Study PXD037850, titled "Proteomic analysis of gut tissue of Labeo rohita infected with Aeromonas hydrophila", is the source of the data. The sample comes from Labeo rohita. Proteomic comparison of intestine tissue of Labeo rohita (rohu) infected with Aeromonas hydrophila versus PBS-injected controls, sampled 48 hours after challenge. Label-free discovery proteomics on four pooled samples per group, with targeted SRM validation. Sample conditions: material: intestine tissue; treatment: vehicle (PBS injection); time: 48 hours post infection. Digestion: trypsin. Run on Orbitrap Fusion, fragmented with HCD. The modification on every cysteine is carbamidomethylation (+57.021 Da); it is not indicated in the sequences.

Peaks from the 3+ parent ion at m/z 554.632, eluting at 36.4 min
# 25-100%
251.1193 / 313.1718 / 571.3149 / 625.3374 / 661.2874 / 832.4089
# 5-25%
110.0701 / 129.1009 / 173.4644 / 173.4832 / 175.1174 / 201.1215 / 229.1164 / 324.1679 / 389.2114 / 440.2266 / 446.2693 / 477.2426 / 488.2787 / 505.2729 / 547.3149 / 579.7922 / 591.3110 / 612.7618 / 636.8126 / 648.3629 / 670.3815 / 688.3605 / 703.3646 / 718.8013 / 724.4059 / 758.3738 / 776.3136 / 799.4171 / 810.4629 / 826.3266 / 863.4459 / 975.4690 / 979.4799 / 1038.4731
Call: KAGGGSIVENTTTGITR
Confidence: near certain, 99%
Formula: C68H120N22O26
Bonds covered: 8 of 16
Observed mass: 1660.874 Da
Labelled peaks:
571.3149 → b7
547.3149 → y5
175.1174 → y1
648.3629 → y6
446.2693 → y4
670.3815 → b8
703.3646 → y14++
863.4459 → y8
799.4171 → b9
440.2266 → b6-H2O
975.4690 → y9-NH3